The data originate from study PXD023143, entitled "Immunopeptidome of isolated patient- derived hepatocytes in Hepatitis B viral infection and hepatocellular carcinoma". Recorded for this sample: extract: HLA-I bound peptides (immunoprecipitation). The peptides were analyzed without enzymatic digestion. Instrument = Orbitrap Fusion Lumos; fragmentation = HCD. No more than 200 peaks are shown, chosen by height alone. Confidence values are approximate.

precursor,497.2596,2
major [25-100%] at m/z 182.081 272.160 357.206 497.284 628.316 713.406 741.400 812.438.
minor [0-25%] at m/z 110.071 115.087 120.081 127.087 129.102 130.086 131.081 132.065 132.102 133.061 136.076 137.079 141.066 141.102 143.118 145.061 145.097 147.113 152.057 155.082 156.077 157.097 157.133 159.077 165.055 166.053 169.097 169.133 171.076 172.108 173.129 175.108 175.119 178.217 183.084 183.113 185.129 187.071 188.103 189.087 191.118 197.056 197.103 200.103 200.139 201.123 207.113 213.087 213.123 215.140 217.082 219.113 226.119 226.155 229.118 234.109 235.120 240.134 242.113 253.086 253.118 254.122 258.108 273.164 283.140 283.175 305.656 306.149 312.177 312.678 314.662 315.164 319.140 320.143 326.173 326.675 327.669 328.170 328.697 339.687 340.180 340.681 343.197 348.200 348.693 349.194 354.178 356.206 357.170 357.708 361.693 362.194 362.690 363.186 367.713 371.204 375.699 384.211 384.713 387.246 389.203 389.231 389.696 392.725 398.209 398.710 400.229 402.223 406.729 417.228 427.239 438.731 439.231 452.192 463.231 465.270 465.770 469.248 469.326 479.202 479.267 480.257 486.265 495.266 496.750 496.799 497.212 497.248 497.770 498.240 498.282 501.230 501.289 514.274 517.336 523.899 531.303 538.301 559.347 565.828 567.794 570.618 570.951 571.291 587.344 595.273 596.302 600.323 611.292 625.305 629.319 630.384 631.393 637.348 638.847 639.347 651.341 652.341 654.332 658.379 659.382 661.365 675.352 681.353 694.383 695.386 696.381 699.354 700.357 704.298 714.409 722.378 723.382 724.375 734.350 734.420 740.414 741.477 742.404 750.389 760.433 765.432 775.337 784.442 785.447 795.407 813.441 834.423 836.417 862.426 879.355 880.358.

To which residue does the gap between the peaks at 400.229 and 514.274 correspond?
Measured gap 114.045 versus residue mass 114.043: a match to asparagine (N).

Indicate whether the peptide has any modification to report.
None.

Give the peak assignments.
y1 (182.081) | y2 (253.118) | y6 (750.389) | y6 2+ (375.699) | b2 (145.061) | b4 (400.229) | b5 (514.274) | b6 (628.316) | b6 2+ (314.662) | b7 (741.400) | b7 2+ (371.204) | b8 (812.438) | b3-H2O (226.119) | b6-NH3 (611.292) | b6-H2O 2+ (305.656) | b6-NH3 2+ (306.149) | b7-NH3 (724.375) | b7-NH3 2+ (362.690) | b8-NH3 (795.407) | b8-NH3 2+ (398.209) | a6 (600.323) | a7 (713.406) | a8 (784.442) | RNNI internal (498.282) | imm. Y (136.076) | imm. Y isotope (137.079) | y1 isotope (183.084) | y2 isotope (254.122) | b6 2+ isotope (315.164) | b8-NH3 2+ isotope (398.710) | b6 isotope (629.319) | a7 isotope (714.409) | b7 isotope (742.404) | a8 isotope (785.447) | b8 isotope (813.441)

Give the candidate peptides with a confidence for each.
GSVRNNIAY (99%)

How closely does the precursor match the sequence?
Theory gives m/z 497.2592; the error is then +0.7 ppm.

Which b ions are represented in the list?
b2, b4, b5, b6, b7 and b8.

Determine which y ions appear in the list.
y1, y2 and y6.